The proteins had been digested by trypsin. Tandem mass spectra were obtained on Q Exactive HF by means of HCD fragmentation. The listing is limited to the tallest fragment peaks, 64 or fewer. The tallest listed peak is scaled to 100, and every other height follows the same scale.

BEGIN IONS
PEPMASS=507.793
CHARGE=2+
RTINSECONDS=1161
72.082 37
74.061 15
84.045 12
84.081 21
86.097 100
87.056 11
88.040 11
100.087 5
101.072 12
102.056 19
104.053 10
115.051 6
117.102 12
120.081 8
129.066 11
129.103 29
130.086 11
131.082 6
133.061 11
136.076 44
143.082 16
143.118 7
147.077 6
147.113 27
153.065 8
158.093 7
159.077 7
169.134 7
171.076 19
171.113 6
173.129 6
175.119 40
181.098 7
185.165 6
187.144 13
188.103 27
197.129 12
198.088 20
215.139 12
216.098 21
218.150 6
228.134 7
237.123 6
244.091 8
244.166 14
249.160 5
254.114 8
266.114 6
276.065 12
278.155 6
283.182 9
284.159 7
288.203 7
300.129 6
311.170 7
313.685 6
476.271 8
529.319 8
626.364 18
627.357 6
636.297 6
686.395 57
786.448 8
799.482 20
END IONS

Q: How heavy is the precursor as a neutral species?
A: The m/z less the proton mass (1.00728), all multiplied by 2, is 1013.571 Da.

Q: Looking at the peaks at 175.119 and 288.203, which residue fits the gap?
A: The peaks are 113.084 apart, matching leucine or isoleucine (L/I) with residue mass 113.084.

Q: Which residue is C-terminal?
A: That is arginine (R).

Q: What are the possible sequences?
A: NTIGNQVIR - secure

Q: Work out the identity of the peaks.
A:
y1	175.119
y2	288.203
y6	686.395
y7	799.482
b2	216.098
y1-NH3	158.093
b2-H2O	198.088
b3-H2O	311.170
a1	87.056
a2	188.103
internal-GNQ	300.129
imm V	72.082
imm T	74.061
imm Q-NH3	84.045
imm L/I	86.097
imm Q	101.072